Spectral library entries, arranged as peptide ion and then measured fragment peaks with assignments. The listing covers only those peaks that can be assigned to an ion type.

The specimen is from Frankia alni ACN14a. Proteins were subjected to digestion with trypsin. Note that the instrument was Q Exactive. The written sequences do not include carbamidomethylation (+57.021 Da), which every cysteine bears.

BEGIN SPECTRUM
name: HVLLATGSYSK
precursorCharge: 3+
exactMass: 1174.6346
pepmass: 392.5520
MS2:
84.082 / 41 immonium K-NH3
86.097 / 79 immonium L/I
101.108 / 3 immonium K
110.072 / 89 immonium H
117.066 / 2 GS-CO internal
129.102 / 56 y1-H2O+
130.086 / 28 y1-NH3+
131.082 / 3 TG-CO internal
136.076 / 85 immonium Y
141.066 / 2 TG-H2O internal
145.061 / 4 GS internal
145.097 / 3 AT-CO internal
147.113 / 34 y1+
155.081 / 4 AT-H2O internal
159.077 / 11 TG internal
173.092 / 3 AT internal
185.165 / 13 VL-CO internal
209.140 / 55 a2+
213.160 / 3 VL internal
216.135 / 21 y2-H2O+
223.107 / 13 SY-CO internal
234.145 / 74 y2+
237.135 / 85 b2+
242.623 / 4 y4++
251.103 / 12 SY internal
290.113 / 10 GSY-H2O internal
308.127 / 3 GSY internal
309.193 / 4 b6-H2O++
312.653 / 4 y6-H2O++
321.661 / 4 y6++
332.208 / 79 b3-H2O+
337.703 / 15 b7-H2O++
348.173 / 4 y7-H2O++
350.219 / 100 b3+
381.220 / 9 b8-H2O++
386.548 / 20 precursor-H2O+++
397.208 / 31 y3+
463.303 / 75 b4+
484.240 / 28 y4+
506.344 / 9 a5+
523.250 / 13 y5-H2O+
534.341 / 31 b5+
541.263 / 66 y5+
624.299 / 10 y6-H2O+
642.310 / 31 y6+
695.334 / 17 y7-H2O+
713.347 / 8 y7+
761.432 / 15 b8-H2O+
808.425 / 3 y8-H2O+
END SPECTRUM
Chance of being right: 0.99

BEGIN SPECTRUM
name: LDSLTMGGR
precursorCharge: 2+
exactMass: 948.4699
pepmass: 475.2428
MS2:
74.061 / 11 immonium T
86.097 / 100 immonium L/I
104.053 / 19 immonium M
112.087 / 4 immonium R-NH3
158.093 / 6 y1-NH3+
175.119 / 40 y1+
201.124 / 23 a2+
229.118 / 27 b2+
272.135 / 2 y3-NH3+
289.162 / 10 y3+
298.140 / 10 b3-H2O+
316.150 / 11 b3+
352.182 / 5 y7-H2O++
420.203 / 15 y4+
521.250 / 37 y5+
634.334 / 10 y6+
703.352 / 2 y7-H2O+
721.365 / 30 y7+
818.383 / 3 y8-H2O+
836.392 / 8 y8+
END SPECTRUM
Chance of being right: 0.99